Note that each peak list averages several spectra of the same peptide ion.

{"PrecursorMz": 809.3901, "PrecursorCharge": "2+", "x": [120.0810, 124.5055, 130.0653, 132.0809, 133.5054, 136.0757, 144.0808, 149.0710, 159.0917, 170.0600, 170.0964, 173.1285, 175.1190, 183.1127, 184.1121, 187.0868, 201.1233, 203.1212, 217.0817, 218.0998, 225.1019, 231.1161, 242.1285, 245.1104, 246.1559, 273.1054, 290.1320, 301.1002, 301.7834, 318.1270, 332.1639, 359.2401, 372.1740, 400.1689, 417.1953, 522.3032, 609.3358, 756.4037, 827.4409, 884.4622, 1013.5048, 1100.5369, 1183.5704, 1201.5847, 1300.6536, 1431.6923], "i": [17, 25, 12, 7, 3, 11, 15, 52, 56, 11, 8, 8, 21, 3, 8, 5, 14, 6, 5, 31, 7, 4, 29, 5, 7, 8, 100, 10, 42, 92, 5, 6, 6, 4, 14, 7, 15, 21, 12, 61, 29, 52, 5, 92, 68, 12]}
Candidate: WMVTSEGAFSYLAR, probability 99%
Modified residues: none
Chemical formula: C74H108N18O21S
Matched intensity: 72%
Fragment assignments:
290.1320: a2
1201.5847: y11
318.1270: b2
1300.6536: y12
884.4622: y8
159.0917: imm(W)
1100.5369: y10
1013.5048: y9
175.1190: y1
756.4037: y6
120.0810: imm(F)
609.3358: y5
201.1233: int VT
417.1953: b3
1431.6923: y13
827.4409: y7
136.0757: imm(Y)
173.1285: int VT-CO
246.1559: y2
522.3032: y4
203.1212: int MV-CO
359.2401: y3
332.1639: int MVT
1183.5704: y11-H2O
217.0817: int SE
231.1161: int MV
183.1127: int VT-H2O

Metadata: This sample is of Escherichia coli origin. Fragmentation | HCD.